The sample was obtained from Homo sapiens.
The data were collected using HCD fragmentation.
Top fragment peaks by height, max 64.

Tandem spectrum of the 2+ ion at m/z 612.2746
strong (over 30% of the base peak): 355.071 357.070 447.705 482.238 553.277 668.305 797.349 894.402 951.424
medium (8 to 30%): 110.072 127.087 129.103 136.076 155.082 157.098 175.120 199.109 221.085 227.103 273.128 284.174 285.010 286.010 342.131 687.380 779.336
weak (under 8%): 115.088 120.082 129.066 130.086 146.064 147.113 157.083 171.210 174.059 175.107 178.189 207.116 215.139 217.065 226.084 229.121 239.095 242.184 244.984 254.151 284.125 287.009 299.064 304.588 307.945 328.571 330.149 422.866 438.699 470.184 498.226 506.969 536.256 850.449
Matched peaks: y_1 (175.120), y_4 (482.238), y_5 (553.277), y_6 (668.305), y_7 (797.349), y_8 (894.402), y_8^2+ (447.705), y_9 (951.424), b_1 (174.059), b_2 (273.128), b_3 (330.149), y_5-NH3 (536.256), y_7-H2O (779.336), y_8-H2O^2+ (438.699), a_1 (146.064), GP-CO internal (127.087), AG internal (129.066), VG-CO internal (129.103), GP internal (155.082), VG internal (157.098), PE-CO internal (199.109), PE internal (227.103), VGP internal (254.151), GPE internal (284.125), PED internal (342.131), immonium Y (136.076)
Best hit: [+42.0106]-MVGPEDAGSYR
Est. probability: 0.99
Chemical formula: C51H78N14O19S; Calculated monoisotopic mass: 1222.5288 Da; Mass error: +4.7 ppm; Bonds covered: 8 of 10; From protein: Izumo sperm-egg fusion protein 1 (IZUMO1, Q8IYV9); Location: 222-232; Protein's organism: Homo sapiens; Neutral mass: 1222.535 Da; Order not shown by the fragments: G8-Y10